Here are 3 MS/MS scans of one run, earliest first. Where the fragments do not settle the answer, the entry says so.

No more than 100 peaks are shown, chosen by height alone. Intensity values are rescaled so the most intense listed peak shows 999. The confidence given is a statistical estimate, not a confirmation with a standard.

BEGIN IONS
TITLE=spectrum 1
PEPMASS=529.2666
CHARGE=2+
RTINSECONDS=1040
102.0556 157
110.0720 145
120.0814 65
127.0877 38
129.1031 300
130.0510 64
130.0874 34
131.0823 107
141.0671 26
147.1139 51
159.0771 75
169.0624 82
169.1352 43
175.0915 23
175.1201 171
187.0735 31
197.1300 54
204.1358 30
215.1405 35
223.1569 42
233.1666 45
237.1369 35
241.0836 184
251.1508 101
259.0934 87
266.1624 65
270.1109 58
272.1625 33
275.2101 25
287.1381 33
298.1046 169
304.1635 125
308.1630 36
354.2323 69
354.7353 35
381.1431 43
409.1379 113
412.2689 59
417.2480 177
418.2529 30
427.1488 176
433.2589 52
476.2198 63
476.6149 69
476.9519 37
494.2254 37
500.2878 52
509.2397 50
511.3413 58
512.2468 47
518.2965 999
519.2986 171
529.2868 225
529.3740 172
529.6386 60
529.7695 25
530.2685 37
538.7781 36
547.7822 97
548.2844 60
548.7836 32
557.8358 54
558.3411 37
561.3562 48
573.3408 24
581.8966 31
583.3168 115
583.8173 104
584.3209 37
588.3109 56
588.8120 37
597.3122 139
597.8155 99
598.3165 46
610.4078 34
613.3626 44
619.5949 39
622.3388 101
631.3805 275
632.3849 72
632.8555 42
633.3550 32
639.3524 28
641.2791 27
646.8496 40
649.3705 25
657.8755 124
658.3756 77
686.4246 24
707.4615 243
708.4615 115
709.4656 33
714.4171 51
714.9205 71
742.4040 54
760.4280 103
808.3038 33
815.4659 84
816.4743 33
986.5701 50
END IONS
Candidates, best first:
* EGE(-h2o)EITLER (moderate)
* EGEE(-h2o)ITLER (very weak)
* E(-h2o)GEEITLER (very weak)
The fragments leave the site open.
Fragment ions (first sequence): 175.12: y1 | 304.16: y2 | 417.25: y3 | 518.30: y4 | 631.38: y5 | 760.43: y6 | 187.07: b2 | 298.10: b3 | 427.15: b4 | 641.28: b6 | 287.14: y2-NH3 | 500.29: y4-H2O | 169.06: b2-H2O | 409.14: b4-H2O | 102.06: a1 | 159.08: a2 | 270.11: a3 | 197.13: internal-IT-H2O | 215.14: internal-IT | 241.08: internal-E(-h2o)E | 418.25: y3 iso1 | 519.30: y4 iso1 | 632.38: y5 iso1

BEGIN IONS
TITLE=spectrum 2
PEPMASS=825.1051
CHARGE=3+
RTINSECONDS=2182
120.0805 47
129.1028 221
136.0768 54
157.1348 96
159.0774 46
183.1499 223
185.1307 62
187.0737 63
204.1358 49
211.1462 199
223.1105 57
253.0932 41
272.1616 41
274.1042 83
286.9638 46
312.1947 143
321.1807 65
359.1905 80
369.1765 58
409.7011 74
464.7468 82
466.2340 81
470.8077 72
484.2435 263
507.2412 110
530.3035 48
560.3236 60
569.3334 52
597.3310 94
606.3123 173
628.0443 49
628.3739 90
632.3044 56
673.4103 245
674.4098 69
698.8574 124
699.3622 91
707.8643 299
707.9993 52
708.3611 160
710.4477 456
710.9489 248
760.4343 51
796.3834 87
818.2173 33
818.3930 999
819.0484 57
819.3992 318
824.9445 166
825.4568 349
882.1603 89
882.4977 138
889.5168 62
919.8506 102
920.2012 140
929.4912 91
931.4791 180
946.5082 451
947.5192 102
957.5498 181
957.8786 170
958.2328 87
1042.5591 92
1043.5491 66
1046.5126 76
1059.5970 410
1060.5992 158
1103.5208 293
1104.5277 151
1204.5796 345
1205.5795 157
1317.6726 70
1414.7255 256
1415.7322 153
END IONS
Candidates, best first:
* ADTVKLGFNIPLTGDIPDVGESSK (very strong)
Fragment ions: 321.18: y3 | 507.24: y5 | 606.31: y6 | 818.39: y8 | 409.70: y8++ | 931.48: y9 | 1046.51: y10 | 1103.52: y11 | 1204.58: y12 | 1317.67: y13 | 1414.73: y14 | 707.86: y14++ | 187.07: b2 | 628.37: b6 | 946.51: b9 | 1059.60: b10 | 530.30: b10++ | 129.10: y1-H2O | 698.86: y14-H2O++ | 369.18: b4-H2O | 929.49: b9-NH3 | 464.75: b9-H2O++ | 1042.56: b10-NH3 | 159.08: a2 | 183.15: internal-IP-CO | 211.15: internal-IP | 272.16: internal-LTG | 274.10: internal-TGD | 312.19: internal-PLT | 484.24: internal-PLTGD | 597.33: internal-PLTGDI | 120.08: imm. F | 699.36: y14-H2O++ iso1 | 708.36: y14++ iso1 | 819.40: y8 iso1 | 947.52: b9 iso1 | 1060.60: b10 iso1 | 1104.53: y11 iso1 | 1205.58: y12 iso1 | 1415.73: y14 iso1

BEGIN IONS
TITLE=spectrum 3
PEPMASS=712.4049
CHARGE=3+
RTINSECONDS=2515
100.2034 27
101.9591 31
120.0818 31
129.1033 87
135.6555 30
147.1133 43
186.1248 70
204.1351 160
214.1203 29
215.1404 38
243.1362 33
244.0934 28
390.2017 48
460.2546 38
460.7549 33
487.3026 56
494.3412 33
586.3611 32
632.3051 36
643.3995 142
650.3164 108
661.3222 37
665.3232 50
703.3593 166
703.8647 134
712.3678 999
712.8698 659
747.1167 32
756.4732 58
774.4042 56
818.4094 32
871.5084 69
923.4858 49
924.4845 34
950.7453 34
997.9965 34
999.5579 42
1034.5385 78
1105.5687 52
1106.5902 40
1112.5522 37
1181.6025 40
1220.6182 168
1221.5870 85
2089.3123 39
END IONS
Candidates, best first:
* LAADVGPDALIVQDLGVAAVAR selected as M+1 (strong)
Fragment ions: 487.30: y5 | 586.36: y6 | 643.40: y7 | 756.47: y8 | 871.51: y9 | 999.56: y10 | 923.49: b10 | 924.48: b10 iso1

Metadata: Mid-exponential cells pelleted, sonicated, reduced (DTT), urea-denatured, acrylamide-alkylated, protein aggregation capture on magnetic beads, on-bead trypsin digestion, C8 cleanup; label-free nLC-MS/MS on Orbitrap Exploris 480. Sample details: material: cells; genotype: wild type; treatment: electron donor: ethanol; dose: 20 mM; medium: sulfate basal medium with cobalt and vitamin B12; time: mid-exponential phase. Protease: trypsin. Precursors were fragmented using HCD; instrument: Orbitrap Exploris 480.